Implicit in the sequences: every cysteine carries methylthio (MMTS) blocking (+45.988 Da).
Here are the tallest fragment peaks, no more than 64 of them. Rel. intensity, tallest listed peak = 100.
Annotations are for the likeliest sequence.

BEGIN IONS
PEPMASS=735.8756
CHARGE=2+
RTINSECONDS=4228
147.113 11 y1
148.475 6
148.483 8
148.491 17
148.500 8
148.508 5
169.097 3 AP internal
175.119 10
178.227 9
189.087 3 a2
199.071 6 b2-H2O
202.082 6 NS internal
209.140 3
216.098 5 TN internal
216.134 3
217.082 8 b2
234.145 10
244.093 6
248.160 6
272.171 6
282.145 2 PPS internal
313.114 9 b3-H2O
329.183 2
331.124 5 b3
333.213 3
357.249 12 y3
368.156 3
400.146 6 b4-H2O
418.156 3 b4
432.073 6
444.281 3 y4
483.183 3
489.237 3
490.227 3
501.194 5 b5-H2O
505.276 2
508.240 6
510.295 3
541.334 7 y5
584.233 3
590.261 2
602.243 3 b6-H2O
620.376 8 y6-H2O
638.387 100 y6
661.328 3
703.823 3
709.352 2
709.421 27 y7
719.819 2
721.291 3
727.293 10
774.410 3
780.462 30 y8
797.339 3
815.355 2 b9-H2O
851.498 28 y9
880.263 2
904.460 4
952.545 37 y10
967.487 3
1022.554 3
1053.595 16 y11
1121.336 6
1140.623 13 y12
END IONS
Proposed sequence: DTNSTTAAAPPSPLK
Conf.: very high
Lower-ranked matches: none close
Matched intensity: 66%
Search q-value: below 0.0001
Source protein: Ras-responsive element-binding protein 1 (Rreb1, Q3UH06)
Residues: 150-164

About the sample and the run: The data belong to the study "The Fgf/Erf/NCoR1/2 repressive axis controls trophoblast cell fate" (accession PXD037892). Sample source (organism): Mus musculus. Conditions of this sample: strain: TSGFP trophoblast stem cell line; material: trophoblast stem cells; genotype: Tbl1x-3xFlag overexpression; treatment: PD0325901; dose: 3 µM; extract: anti-FLAG co-immunoprecipitation of nuclear extract, on-bead digest; method: Orbitrap Fusion Lumos. The proteins had been digested by trypsin. MS2 fragmentation method: HCD.